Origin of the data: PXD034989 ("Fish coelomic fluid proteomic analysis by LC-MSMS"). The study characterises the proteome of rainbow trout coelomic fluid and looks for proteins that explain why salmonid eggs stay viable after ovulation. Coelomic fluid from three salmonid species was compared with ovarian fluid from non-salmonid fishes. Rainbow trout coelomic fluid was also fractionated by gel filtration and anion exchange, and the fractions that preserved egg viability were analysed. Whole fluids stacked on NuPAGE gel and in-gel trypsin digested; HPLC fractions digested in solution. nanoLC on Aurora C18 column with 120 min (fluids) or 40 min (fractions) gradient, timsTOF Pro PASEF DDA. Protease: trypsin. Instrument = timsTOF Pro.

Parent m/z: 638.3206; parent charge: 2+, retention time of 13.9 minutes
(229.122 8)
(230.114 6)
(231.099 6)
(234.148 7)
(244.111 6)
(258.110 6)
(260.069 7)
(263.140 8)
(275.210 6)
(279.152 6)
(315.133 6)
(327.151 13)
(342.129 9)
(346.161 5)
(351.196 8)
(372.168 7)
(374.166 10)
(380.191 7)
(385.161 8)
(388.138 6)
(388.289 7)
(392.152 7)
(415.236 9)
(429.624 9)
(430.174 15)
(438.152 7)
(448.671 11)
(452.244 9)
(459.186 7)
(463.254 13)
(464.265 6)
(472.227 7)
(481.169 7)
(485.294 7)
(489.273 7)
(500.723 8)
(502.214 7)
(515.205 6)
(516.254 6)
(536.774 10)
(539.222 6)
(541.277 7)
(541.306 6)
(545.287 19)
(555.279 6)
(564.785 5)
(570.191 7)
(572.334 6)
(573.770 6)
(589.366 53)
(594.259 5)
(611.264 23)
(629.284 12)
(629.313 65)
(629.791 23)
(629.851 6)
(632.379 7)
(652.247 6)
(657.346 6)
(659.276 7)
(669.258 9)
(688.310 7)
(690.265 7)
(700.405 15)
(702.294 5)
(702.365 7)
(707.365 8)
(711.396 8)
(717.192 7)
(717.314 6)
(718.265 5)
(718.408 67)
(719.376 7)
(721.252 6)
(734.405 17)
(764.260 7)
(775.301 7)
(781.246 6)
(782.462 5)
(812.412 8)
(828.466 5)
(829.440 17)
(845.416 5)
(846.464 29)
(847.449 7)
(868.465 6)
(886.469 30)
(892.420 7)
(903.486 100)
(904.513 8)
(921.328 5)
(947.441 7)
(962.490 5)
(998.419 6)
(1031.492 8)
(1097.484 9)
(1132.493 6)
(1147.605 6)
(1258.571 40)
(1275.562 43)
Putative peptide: EGWGQESNLKK (0.99)
Formula: C55H86N16O19
Calculated monoisotopic mass: 1274.6255 Da
Precursor error: +0.9 ppm
Matched intensity: 43%
From protein: Anti-Mullerian hormone (amh, A0A674BJD0)
Observed mass: 1274.627 Da
Order not fixed by the main ion series: E1-G2, S7-N8
Fragment assignments:
- 275.210: y2
- 388.289: y3
- 589.366: y5
- 718.408: y6
- 846.464: y7
- 903.486: y8
- 452.244: y8++
- 545.287: y9++
- 430.174: b4
- 572.334: y5-NH3
- 700.405: y6-H2O
- 351.196: y6-NH3++
- 828.466: y7-H2O
- 829.440: y7-NH3
- 886.469: y8-NH3
- 536.774: y9-NH3++
- 564.785: y10-H2O++
- 669.258: b6-H2O
- 629.313: precursor-H2O++
- 230.114: internal QE-CO
- 258.110: internal QE
- 372.168: internal WGQ